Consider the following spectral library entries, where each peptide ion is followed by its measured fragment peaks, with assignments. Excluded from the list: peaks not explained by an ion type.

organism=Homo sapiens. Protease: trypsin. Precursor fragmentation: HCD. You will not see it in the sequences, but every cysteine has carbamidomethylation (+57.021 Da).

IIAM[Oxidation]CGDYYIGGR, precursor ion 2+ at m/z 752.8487
133.043 65 imm C(cam)
136.076 116 imm Y
158.093 55 y1-NH3
175.119 192 y1
185.129 59 IA internal
199.181 999 a2
219.080 216 AM[Oxidation] internal
227.176 437 b2
232.141 60 y2
272.136 74 y3-NH3
289.162 539 y3
298.213 238 b3
308.075 50 M[Oxidation]C internal
332.164 73 IAM[Oxidation] internal
333.087 128 CGD internal
402.246 250 y4
480.123 58 M[Oxidation]CGD internal
565.309 337 y5
728.373 572 y6
843.402 167 y7
900.418 552 y8
1060.452 909 y9
1143.488 269 y10-CH4SO
1207.481 89 y10
1214.527 742 y11-CH4SO
1278.523 245 y11
1327.612 64 y12-CH4SO
Confidence: 99%